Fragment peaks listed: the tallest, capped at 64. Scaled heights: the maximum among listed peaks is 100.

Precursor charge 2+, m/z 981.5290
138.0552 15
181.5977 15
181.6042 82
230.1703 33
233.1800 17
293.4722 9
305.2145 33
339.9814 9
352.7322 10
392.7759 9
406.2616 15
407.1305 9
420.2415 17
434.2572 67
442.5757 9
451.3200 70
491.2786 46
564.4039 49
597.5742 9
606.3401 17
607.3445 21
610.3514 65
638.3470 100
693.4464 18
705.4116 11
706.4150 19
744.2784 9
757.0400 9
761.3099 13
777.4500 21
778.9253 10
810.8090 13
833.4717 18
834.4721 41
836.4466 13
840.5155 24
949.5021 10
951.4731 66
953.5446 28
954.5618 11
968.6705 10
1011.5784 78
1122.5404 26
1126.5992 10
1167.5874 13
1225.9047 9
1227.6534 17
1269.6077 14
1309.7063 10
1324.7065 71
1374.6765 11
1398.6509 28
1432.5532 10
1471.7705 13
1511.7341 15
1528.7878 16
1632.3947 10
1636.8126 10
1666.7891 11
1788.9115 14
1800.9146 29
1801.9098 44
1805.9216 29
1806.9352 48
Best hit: [TMTpro]-EGFPTDGNFELK[TMTpro] (0.99)
PTMs: a TMTpro tag on the N-terminus and a TMTpro tag on K12 | Formula: C77[13C]14H138N16[15N]4O27 | Precursor mass error: +2.2 ppm | Intensity explained: 54% | Backbone bonds with an ion: 11 of 11 | Protein match: Prostaglandin reductase 1 (Ptgr1, Q91YR9) | Residues the ladder does not order: none
Matched peaks:
638.3470 b3+
1011.5784 y6+
1324.7065 y9+
451.3200 y1+
434.2572 b1+
951.4731 b6+
610.3514 a3+
564.4039 y2+
491.2786 b2+
305.2145 intact tag
1398.6509 b10+
1122.5404 b8+
840.5155 y4+
693.4464 y3+
1227.6534 y8+
1528.7878 y11+
1511.7341 b11+
406.2616 a1+
1269.6077 b9+
1471.7705 y10+
836.4466 b5+
954.5618 y5+
1126.5992 y7+

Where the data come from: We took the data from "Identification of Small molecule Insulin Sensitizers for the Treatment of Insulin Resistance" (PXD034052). Organism: Mus musculus. Reduction, alkylation, SP3 cleanup, trypsin/Lys-C digestion, TMTpro-16plex labelling, pooling, basic pH reverse-phase fractionation (24 fractions, 12 analysed), stage-tip desalting, LC-MS/MS on Orbitrap Eclipse. The sample: multiplex: pooled TMTpro-16plex channels of mixed experimental conditions. The peptides come from proteins digested with trypsin. Acquisition: HCD on Orbitrap Eclipse.